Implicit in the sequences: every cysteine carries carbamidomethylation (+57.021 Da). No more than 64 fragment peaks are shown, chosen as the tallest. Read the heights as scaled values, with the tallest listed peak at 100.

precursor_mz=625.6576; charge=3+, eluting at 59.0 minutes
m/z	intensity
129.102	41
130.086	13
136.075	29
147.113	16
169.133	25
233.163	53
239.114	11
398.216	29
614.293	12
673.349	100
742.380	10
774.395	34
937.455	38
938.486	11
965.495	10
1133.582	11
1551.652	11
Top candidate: FIHTDKPVYTPDQSVK (confidence 0.90)
Modified residues: none
Precursor neutral mass: 1873.951 Da
Order not shown by the fragments: F1-H3, T4-D5, P7-V8, P11-V15
Assigned peaks: y6 673.35; a2 233.16; y1-18 129.10; y8 937.46; y7 774.40; Y immonium 136.08; b3 398.22; y1 147.11; y1-17 130.09; b5 614.29; HT internal 239.11; y10 1133.58; b6 742.38

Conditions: The peptides result from digestion with trypsin. The instrument used was Q Exactive Plus.